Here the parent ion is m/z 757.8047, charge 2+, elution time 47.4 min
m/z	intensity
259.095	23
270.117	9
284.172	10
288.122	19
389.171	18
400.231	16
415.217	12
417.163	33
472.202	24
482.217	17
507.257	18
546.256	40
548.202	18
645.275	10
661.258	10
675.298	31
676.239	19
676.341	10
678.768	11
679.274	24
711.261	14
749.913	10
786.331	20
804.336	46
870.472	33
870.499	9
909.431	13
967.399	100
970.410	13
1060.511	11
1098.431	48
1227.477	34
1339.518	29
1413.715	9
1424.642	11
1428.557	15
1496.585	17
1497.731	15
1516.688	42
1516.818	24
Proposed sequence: SAEEMYEEMMHK
Estimated probability: 0.99
Modifications: none
Theoretical neutral mass: 1513.5887 Da
Precursor mass error: +4.0 ppm
Cleavages seen: 9 of 11
Source protein: Protein piccolo (PCLO, Q9Y6V0)
Location: 1913-1924
Observed mass: 1513.595 Da
Order not shown by the fragments: S1-A2, H11-K12
Interpreted peaks:
| m/z | ion |
|---|---|
| 284.172 | y2+ +HK |
| 415.217 | y3+ +M |
| 546.256 | y4+ +M |
| 675.298 | y5+ +E |
| 804.336 | y6+ +E |
| 967.399 | y7+ +Y |
| 1098.431 | y8+ +M |
| 1227.477 | y9+ +E |
| 678.768 | y10++ +E |
| 288.122 | b3+ +SAE |
| 417.163 | b4+ +E |
| 548.202 | b5+ +M |
| 711.261 | b6+ +Y |
| 786.331 | y6-H2O+ |
| 1339.518 | y10-NH3+ |
| 259.095 | int(EE) |

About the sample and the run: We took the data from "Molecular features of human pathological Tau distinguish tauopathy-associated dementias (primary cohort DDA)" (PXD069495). Species of origin: Homo sapiens. The sample: material: cerebral cortex; clinical group: chronic traumatic encephalopathy; extract: sarkosyl-insoluble fraction. Proteins were digested with trypsin. Recorded on timsTOF Pro.